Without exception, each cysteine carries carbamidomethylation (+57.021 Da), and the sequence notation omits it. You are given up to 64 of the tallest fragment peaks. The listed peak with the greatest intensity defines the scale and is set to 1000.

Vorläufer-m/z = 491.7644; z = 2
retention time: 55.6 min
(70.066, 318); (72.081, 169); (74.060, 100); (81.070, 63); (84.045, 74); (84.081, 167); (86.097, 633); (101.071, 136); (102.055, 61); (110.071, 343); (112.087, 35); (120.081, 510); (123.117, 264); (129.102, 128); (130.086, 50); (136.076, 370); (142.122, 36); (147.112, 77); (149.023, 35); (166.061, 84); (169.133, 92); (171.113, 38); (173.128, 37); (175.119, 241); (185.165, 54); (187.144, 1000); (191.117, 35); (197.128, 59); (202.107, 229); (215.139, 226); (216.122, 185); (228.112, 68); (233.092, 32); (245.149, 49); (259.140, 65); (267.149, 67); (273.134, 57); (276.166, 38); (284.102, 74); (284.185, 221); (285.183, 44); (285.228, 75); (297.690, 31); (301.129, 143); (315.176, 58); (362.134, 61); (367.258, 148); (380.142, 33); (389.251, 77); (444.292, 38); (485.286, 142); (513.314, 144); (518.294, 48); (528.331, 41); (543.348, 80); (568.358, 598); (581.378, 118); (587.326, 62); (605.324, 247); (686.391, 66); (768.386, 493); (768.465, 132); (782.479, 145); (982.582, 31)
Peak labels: 175.119 y1 +R; 276.166 y2 +T; 389.251 y3 +I; 518.294 y4 +E; 605.324 y5 +S; 768.386 y6 +Y; 215.139 b2 +TL; 259.140 y2-NH3; 197.128 b2-H2O; 74.060 a1; 187.144 a2; 362.134 YSE-H2O internal; 380.142 YSE internal; 84.045 imm(E-H2O); 86.097 imm(L/I); 102.055 imm(E); 112.087 imm(R-NH3); 136.076 imm(Y)
Candidates, best first:
* TLYSEITR, probability 99%
Mods: none
Elemental formula: C43H71N11O15
Calculated monoisotopic mass: 981.5131 Da
Precursor mass error: +1.2 ppm
Share of listed intensity explained: 40%
Observed mass: 981.514 Da
Residues whose order the peaks leave open: T1-L2

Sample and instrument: The sample under study is from Schistosoma mansoni. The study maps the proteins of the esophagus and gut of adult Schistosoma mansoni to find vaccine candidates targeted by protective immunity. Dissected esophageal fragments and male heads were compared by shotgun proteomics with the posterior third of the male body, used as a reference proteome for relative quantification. Experimental condition: material: male head; time: adult, 45 days after mouse infection; sex: male. Protease for the digest: trypsin.